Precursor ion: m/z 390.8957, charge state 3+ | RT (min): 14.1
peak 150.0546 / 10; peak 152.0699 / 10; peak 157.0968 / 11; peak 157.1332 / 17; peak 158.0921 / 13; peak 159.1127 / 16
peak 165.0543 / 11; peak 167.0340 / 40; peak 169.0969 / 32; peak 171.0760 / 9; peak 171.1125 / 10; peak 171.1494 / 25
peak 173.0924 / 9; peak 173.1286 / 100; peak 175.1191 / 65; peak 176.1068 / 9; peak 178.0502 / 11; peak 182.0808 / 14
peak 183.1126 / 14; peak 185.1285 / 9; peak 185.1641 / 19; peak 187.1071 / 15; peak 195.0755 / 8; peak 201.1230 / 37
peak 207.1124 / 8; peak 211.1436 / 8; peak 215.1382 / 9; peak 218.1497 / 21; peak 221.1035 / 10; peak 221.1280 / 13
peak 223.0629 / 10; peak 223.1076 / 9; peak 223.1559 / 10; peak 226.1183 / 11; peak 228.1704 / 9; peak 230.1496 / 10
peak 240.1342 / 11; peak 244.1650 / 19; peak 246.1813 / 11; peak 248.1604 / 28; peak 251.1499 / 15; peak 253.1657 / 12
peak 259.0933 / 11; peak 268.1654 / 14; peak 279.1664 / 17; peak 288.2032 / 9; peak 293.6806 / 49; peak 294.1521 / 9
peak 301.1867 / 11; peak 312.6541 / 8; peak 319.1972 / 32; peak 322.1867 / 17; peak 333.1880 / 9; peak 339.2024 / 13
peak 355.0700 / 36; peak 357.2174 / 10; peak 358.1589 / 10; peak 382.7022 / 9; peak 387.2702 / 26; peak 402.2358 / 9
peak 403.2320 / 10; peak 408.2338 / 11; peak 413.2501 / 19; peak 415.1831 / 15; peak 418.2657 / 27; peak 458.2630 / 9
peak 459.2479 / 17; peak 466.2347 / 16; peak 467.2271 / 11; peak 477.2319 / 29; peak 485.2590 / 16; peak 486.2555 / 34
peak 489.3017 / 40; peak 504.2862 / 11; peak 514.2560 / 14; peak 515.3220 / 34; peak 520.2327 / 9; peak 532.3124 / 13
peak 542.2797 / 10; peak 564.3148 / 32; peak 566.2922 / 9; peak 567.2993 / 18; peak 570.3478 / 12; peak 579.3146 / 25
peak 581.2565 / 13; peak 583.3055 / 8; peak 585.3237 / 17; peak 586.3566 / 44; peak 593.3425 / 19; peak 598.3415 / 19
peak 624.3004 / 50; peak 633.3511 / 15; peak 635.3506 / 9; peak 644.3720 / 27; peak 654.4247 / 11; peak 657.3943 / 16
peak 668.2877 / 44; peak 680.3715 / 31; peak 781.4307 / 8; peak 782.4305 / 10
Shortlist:
* VKEEVPAVATK, probability 99%
Monoisotopic mass: 1169.6656 Da | Error: -0.3 ppm | Matched intensity: 22% | Neutral mass: 1169.665 Da
Ion assignments: 248.1604 y2; 319.1972 y3; 418.2657 y4; 489.3017 y5; 586.3566 y6; 293.6806 y6 2+; 228.1704 b2; 486.2555 b4; 585.3237 b5; 230.1496 y2-H2O; 301.1867 y3-H2O; 201.1230 y4-NH3 2+; 211.1436 b2-NH3; 339.2024 b3-H2O; 458.2630 a4; 268.1654 int VPA; 358.1589 int EEV

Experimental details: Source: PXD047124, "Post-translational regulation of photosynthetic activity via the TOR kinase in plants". The sample analysed here came from Nicotiana benthamiana. Sample details: material: leaf; treatment: biotin labelling; time: 2 h; extract: streptavidin enrichment of biotinylated proteins. Digestion was done with trypsin. The instrument was Q Exactive, and the fragmentation method was HCD.